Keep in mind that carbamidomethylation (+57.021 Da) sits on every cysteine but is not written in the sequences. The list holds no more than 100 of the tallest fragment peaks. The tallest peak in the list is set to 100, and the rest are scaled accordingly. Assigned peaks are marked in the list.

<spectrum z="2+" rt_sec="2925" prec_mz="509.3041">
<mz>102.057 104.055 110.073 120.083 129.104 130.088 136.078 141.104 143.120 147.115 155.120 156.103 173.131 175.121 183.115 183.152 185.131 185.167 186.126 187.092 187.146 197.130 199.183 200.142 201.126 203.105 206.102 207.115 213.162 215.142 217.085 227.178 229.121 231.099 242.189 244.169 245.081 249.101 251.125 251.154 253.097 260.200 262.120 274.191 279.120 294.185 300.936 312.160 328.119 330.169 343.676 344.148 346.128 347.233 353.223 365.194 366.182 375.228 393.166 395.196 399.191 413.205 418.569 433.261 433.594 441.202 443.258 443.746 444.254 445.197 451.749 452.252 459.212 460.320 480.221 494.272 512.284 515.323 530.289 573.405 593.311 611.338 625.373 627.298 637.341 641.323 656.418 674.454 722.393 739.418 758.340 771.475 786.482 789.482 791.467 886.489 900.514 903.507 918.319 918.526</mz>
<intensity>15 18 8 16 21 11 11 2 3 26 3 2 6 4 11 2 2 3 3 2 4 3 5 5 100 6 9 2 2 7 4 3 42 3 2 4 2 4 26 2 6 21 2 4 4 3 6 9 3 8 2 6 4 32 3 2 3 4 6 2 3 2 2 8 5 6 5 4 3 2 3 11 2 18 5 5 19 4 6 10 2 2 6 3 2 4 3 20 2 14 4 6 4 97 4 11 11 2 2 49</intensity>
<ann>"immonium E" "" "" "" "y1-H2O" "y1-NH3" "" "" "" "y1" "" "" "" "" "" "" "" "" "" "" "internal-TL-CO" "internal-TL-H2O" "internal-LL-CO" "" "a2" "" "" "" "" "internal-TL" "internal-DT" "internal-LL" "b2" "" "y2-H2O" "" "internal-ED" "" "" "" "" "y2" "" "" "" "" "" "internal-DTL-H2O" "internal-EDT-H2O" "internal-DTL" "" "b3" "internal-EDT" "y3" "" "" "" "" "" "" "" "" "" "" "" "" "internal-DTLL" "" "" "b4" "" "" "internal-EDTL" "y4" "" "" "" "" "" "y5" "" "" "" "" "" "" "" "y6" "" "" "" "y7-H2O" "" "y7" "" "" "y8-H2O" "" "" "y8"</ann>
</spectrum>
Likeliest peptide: VEDTLLSLK
Probability correct: 0.99
Alternatives: -
PTMs: none | Molecular formula: C45H80N10O16 | Calculated monoisotopic mass: 1016.5754 Da | Precursor error: +17.9 ppm | Backbone bonds with an ion: 8 of 8 | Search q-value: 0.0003 | Source protein: Phosphate ABC transporter ATP-binding protein PstB (pstB, A0AAW8RA74) | Residues: 190-198 | Measured neutral mass: 1016.594 Da | Residues the ladder does not order: none

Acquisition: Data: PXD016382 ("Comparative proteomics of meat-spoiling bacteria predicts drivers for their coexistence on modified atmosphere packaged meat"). Recorded for this sample: material: bacterial cells; medium: meat simulation medium; time: exponential growth phase. The proteins underwent trypsin digestion. Acquired on Q Exactive HF-X with HCD.